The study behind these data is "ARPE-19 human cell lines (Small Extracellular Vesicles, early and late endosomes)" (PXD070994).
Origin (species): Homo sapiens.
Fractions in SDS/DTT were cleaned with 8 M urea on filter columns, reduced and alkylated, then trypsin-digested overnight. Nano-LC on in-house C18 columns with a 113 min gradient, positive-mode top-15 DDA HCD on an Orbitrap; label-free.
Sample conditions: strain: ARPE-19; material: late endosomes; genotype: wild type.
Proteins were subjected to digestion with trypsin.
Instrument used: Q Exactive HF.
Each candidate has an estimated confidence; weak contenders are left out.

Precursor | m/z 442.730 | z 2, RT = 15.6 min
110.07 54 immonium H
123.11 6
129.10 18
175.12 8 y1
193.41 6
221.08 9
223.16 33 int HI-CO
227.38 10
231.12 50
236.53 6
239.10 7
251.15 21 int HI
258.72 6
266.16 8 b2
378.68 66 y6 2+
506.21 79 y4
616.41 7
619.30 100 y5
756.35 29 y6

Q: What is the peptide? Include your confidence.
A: KHIGNC(cam)R
P(correct): 99%

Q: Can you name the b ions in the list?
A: b2.

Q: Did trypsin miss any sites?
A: 1 altogether: after K1.